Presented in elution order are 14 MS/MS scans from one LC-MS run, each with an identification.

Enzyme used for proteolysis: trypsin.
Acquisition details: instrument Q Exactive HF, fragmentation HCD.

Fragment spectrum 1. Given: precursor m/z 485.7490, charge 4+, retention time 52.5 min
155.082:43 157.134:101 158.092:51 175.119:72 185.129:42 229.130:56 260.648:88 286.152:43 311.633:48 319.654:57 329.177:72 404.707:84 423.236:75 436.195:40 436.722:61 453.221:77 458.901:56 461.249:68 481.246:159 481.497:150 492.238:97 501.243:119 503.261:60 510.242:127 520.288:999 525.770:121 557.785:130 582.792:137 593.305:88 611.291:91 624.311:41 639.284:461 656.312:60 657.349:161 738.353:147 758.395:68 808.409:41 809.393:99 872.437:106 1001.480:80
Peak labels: y1 175.119; y3 423.236; y4 520.288; y4++ 260.648; y5 657.349; y5++ 329.177; y6 758.395; y7 872.437; y7++ 436.722; y8 1001.480; y8++ 501.243; y9++ 557.785; y10++ 593.305; b6 656.312; y1-NH3 158.092; y4-NH3 503.261; y8-H2O++ 492.238; b4-NH3 453.221; b5-NH3 510.242; b6-NH3 639.284; b6-H2O++ 319.654; b7-NH3 738.353; b8-H2O 808.409; b8-NH3 809.393; b8-H2O++ 404.707; b9-H2O++ 461.249; b10-H2O++ 525.770; b11-H2O++ 582.792; a3 286.152; precursor-H2O++++ 481.246; precursor-NH3++++ 481.497; internal AL-CO 157.134; internal AL 185.129
Best candidate: QANRGEVALENTHPFTR, high
Monoisotopic mass: 1938.9660 Da
Backbone bonds with an ion: 10 of 16

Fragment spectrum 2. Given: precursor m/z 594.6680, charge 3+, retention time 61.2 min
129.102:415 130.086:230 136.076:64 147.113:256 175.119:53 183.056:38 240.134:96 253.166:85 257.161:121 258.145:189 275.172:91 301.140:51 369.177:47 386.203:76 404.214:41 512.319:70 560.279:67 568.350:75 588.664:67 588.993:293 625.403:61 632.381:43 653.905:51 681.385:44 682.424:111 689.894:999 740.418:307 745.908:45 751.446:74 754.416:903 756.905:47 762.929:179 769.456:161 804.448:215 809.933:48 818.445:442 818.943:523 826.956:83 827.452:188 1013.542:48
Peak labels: y1 147.113; y2 275.172; y3 404.214; y8 1013.542; y13++ 756.905; b4 512.319; b5 625.403; b6 682.424; b7 769.456; b10++ 568.350; b11++ 632.381; b12++ 689.894; b13++ 754.416; b14++ 818.445; y1-H2O 129.102; y1-NH3 130.086; y2-H2O 257.161; y2-NH3 258.145; y3-H2O 386.203; b2-NH3 253.166; b7-H2O 751.446; b12-NH3++ 681.385; b13-NH3++ 745.908; b14-NH3++ 809.933; precursor-H2O+++ 588.664; precursor-NH3+++ 588.993; b14++ isotope 818.943
Best candidate: LRELLGSPLRQDEQK, high
Monoisotopic mass: 1780.9795 Da
Backbone bonds with an ion: 10 of 14

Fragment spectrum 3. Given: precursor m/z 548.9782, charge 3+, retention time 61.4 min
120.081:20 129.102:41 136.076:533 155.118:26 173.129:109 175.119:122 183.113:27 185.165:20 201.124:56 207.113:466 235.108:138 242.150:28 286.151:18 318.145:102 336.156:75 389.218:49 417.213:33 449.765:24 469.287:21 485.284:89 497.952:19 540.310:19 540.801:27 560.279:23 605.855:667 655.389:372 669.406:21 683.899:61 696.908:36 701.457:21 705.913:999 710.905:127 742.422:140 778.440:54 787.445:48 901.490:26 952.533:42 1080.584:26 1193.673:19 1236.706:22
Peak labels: y1 175.119; y7 742.422; y8++ 449.765; y9++ 485.284; y11++ 605.855; y12++ 655.389; y13++ 705.913; y14++ 787.445; b2 235.108; b3 336.156; y2-NH3 286.151; y9-NH3 952.533; y10-NH3 1080.584; y10-H2O++ 540.310; y10-NH3++ 540.801; y11-NH3 1193.673; y13-H2O++ 696.908; y14-H2O++ 778.440; b3-H2O 318.145; b4-H2O 417.213; a2 207.113; internal TV-CO 173.129; internal TV-H2O 183.113; internal TV 201.124; internal IQ 242.150; internal IQAR 469.287; Y immonium 136.076
Best candidate: AYTVIQARPTAGLQR, high
Monoisotopic mass: 1643.9107 Da
Backbone bonds with an ion: 8 of 14

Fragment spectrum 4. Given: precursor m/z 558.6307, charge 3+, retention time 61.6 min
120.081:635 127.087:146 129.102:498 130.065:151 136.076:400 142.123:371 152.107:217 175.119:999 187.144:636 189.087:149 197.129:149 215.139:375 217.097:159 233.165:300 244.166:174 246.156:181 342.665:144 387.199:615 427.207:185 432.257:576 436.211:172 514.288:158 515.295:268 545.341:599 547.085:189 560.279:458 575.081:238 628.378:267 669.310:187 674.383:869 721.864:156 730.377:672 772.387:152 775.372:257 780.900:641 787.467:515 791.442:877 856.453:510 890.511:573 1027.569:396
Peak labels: y1 175.119; y3 387.199; y4 515.295; y5 628.378; y6 791.442; y7 890.511; y8 1027.569; y8++ 514.288; y12++ 730.377; y13++ 780.900; b2 215.139; y12-NH3++ 721.864; y13-NH3++ 772.387; b2-H2O 197.129; a2 187.144; a3 244.166; F immonium 120.081; Y immonium 136.076
Best candidate: LTGNNFHVYLKPDR, high
Monoisotopic mass: 1672.8685 Da
Backbone bonds with an ion: 9 of 13

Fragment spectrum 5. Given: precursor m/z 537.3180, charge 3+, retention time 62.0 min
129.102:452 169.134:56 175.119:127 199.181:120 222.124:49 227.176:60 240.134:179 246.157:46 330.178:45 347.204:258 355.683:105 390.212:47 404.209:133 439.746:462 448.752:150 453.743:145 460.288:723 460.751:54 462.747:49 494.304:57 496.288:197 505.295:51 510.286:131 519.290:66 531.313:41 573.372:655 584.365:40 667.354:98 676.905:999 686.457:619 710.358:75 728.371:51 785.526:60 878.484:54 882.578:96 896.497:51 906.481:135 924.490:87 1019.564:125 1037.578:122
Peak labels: y1 175.119; y2 246.157; y3 347.204; y4 460.288; y5 573.372; y6 686.457; y7 785.526; y8 882.578; y10++ 584.365; y13+++ 494.304; b6 728.371; b8 924.490; b8++ 462.747; b9 1037.578; b9++ 519.290; y3-NH3 330.178; b6-H2O 710.358; b6-H2O++ 355.683; b7-H2O++ 404.209; b8-H2O 906.481; b8-H2O++ 453.743; b9-H2O 1019.564; b9-H2O++ 510.286; a8 896.497; precursor-H2O+++ 531.313; internal LI-CO 199.181; internal LI 227.176
Best candidate: EQGKREPVLILTAR, high
Monoisotopic mass: 1608.9311 Da
Backbone bonds with an ion: 10 of 13

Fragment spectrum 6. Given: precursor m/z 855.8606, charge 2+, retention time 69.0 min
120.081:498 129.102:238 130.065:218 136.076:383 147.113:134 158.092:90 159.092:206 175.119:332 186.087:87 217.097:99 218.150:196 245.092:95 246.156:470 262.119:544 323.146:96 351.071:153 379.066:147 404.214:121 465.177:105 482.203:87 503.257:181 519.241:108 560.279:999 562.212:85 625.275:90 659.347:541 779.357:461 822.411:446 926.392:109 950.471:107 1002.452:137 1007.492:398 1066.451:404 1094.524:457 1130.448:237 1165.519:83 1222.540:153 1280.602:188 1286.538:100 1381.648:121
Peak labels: y1 147.113; y2 218.150; y4 404.214; y5 519.241; y7 779.357; y8 926.392; y10 1130.448; y12 1286.538; b2 262.119; b4 482.203; y1-H2O 129.102; y10-CH4SO 1066.451; y11-CH4SO 1165.519; y12-CH4SO 1222.540; b2-NH3 245.092; b4-NH3 465.177; internal PYDAD 562.212; F immonium 120.081; Y immonium 136.076
Best candidate: FNYGVGM[+15.9949]M[+15.9949]PYDADAK, high
Monoisotopic mass: 1709.7065 Da
Backbone bonds with an ion: 10 of 14

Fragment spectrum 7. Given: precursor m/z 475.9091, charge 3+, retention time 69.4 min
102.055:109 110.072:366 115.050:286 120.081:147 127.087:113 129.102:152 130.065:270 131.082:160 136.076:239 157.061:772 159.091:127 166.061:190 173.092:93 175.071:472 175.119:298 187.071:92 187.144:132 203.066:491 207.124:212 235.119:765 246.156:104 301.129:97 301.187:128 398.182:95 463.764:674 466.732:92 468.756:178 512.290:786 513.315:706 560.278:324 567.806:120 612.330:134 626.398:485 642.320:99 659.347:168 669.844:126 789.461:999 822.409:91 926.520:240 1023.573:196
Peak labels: y1 175.119; y4 513.315; y5 626.398; y6 789.461; y7 926.520; y7++ 463.764; y8 1023.573; y8++ 512.290; y10++ 612.330; y11++ 669.844; b2 203.066; y9-H2O++ 567.806; a2 175.071; internal DA 187.071; internal PH-CO 207.124; internal PH 235.119; internal HY 301.129; internal PHY 398.182; E immonium 102.055; H immonium 110.072; Y immonium 136.076
Best candidate: SDAEPHYLPQLR, high
Monoisotopic mass: 1424.7048 Da
Backbone bonds with an ion: 8 of 11

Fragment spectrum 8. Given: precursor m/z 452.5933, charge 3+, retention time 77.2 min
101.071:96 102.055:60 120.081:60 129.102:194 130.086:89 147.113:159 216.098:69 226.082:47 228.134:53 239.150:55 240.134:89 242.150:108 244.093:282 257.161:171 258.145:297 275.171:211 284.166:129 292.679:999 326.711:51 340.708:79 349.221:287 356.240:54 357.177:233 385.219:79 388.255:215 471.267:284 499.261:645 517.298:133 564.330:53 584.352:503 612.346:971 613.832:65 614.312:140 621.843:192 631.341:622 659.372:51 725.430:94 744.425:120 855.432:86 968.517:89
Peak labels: y1 147.113; y2 275.171; y3 388.255; y4 517.298; y5 631.341; y6 744.425; y9++ 564.330; y10++ 621.843; b3 385.219; b4 499.261; b5 612.346; b6 725.430; b8 968.517; y1-H2O 129.102; y1-NH3 130.086; y2-H2O 257.161; y2-NH3 258.145; y5-NH3 614.312; a4 471.267; a5 584.352; internal NE-CO 216.098; internal NE-H2O 226.082; internal NI 228.134; internal LQ 242.150; internal NE 244.093; internal LNE 357.177; Q immonium 101.071; E immonium 102.055
Best candidate: IDRNILNELQK, high
Monoisotopic mass: 1354.7569 Da
Backbone bonds with an ion: 10 of 10

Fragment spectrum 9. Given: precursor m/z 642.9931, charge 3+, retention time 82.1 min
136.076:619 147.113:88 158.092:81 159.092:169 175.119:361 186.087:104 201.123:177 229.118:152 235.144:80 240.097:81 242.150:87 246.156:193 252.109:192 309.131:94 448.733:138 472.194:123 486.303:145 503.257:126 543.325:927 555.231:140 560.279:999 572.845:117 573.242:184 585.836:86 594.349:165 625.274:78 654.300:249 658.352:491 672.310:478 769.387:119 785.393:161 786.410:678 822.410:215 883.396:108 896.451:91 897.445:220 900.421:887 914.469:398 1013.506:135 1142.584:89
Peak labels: y1 175.119; y4 486.303; y5 543.325; y6 658.352; y7 786.410; y8 914.469; y10 1142.584; b2 252.109; b3 309.131; b4 472.194; b5 573.242; b6 672.310; b7 785.393; b8 900.421; b9 1013.506; y1-NH3 158.092; y4-NH3++ 235.144; y7-NH3 769.387; y8-H2O 896.451; y8-NH3 897.445; y8-H2O++ 448.733; b5-H2O 555.231; b6-H2O 654.300; b8-NH3 883.396; internal TV 201.123; internal LD 229.118; internal IQ 242.150; Y immonium 136.076
Best candidate: NHGYTVLDIQQDGPTIR, high
Monoisotopic mass: 1925.9595 Da
Backbone bonds with an ion: 13 of 16

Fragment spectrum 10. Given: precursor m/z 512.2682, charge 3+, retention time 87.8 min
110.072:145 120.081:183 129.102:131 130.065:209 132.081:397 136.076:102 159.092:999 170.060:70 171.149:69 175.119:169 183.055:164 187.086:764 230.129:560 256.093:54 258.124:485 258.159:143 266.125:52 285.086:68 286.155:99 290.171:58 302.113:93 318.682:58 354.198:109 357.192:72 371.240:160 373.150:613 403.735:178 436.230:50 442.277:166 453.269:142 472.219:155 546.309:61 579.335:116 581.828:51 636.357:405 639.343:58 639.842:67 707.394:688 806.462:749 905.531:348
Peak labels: y1 175.119; y3 371.240; y4 442.277; y5 579.335; y5++ 290.171; y6 636.357; y6++ 318.682; y7 707.394; y7++ 354.198; y8 806.462; y8++ 403.735; y9 905.531; y9++ 453.269; y10++ 546.309; y11++ 581.828; y12++ 639.343; b2 258.124; b3 373.150; a2 230.129; internal WV-CO 258.159; internal AGH 266.125; internal WV 286.155; internal WD 302.113; internal AWV 357.192; internal DAWV 472.219; H immonium 110.072; W immonium 159.092; y12++ isotope 639.842
Best candidate: AWDAWVVAGHAPVR, high
Monoisotopic mass: 1533.7841 Da
Backbone bonds with an ion: 11 of 13

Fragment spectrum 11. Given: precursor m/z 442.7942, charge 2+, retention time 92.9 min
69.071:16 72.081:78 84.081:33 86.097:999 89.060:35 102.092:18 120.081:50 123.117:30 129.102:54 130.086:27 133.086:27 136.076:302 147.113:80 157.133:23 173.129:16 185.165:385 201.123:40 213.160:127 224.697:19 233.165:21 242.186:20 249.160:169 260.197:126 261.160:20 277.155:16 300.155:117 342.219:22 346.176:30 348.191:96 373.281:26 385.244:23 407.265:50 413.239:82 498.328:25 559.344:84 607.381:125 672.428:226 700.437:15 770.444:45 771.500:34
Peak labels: y1 147.113; y2 260.197; y3 373.281; y5 559.344; y6 672.428; y7 771.500; b2 213.160; y1-H2O 129.102; y1-NH3 130.086; y2-H2O 242.186; b6-H2O 607.381; a2 185.165; internal IGE 300.155; internal IGEL 413.239; V immonium 72.081; K-NH3 immonium 84.081; L/I immonium 86.097
Best candidate: IVIGELLK, high
Monoisotopic mass: 883.5743 Da
Backbone bonds with an ion: 6 of 7

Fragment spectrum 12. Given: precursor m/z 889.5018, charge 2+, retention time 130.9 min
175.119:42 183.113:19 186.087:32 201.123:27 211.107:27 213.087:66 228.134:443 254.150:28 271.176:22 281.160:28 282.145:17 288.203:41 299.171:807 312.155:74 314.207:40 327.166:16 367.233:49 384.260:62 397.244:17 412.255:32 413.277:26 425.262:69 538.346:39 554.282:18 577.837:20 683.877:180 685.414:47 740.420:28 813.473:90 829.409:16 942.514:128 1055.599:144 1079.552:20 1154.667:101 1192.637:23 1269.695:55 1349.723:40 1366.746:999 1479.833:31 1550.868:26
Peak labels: y1 175.119; y2 288.203; y3 425.262; y4 538.346; y5 685.414; y6 813.473; y7 942.514; y8 1055.599; y9 1154.667; y9++ 577.837; y10 1269.695; y11 1366.746; y11++ 683.877; y12 1479.833; y12++ 740.420; y13 1550.868; b2 228.134; b3 299.171; b4 412.255; y11-NH3 1349.723; b2-NH3 211.107; b3-H2O 281.160; b3-NH3 282.145; a3 271.176; a4 384.260; internal NA 186.087; internal PD 213.087; internal PDV 312.155; internal PDVLE 554.282
Best candidate: LNALPDVLEQFIHLR, high
Monoisotopic mass: 1776.9887 Da
Backbone bonds with an ion: 13 of 14

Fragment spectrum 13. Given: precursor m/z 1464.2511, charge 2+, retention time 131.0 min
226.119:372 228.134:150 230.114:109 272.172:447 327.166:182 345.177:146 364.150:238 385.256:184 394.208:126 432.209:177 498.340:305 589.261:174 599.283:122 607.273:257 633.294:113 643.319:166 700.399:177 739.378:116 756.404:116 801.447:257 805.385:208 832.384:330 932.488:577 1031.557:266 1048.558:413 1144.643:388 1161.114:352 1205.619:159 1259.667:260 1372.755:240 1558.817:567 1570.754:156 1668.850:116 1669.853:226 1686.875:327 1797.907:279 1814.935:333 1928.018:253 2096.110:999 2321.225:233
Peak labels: y2 272.172; y3 385.256; y4 498.340; y6 700.399; y7 801.447; y8 932.488; y9 1031.557; y10 1144.643; y11 1259.667; y12 1372.755; y14 1558.817; y15 1686.875; y16 1814.935; y17 1928.018; y19 2096.110; y19++ 1048.558; y21 2321.225; y21++ 1161.114; b4 345.177; b6 607.273; b8 832.384; y15-NH3 1669.853; y16-NH3 1797.907; b3-H2O 226.119; b4-H2O 327.166; b6-H2O 589.261; internal TFD 364.150; internal PQPA 394.208
Best candidate: SGVTFDPQPALQQGELDLVMTSDILPR, high
Monoisotopic mass: 2926.4746 Da
Backbone bonds with an ion: 17 of 26

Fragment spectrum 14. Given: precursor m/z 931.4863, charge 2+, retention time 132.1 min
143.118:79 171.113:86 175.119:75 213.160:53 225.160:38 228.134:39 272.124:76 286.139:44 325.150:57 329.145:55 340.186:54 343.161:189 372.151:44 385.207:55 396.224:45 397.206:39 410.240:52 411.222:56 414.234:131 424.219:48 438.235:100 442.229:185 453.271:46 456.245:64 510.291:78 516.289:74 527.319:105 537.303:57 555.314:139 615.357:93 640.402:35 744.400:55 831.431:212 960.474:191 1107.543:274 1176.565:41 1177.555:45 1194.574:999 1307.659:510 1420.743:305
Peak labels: y1 175.119; y4 516.289; y5 615.357; y6 744.400; y7 831.431; y8 960.474; y9 1107.543; y10 1194.574; y11 1307.659; y12 1420.743; b2 171.113; b3 228.134; b4 343.161; b5 442.229; b6 555.314; y10-H2O 1176.565; y10-NH3 1177.555; b4-H2O 325.150; b5-H2O 424.219; b6-H2O 537.303; a2 143.118; a5 414.234; a6 527.319; internal VL 213.160; internal GDV 272.124; internal LGD 286.139; internal LGDV 385.207
Best candidate: GLGDVLISFESEVNNIR, high
Monoisotopic mass: 1860.9581 Da
Backbone bonds with an ion: 13 of 16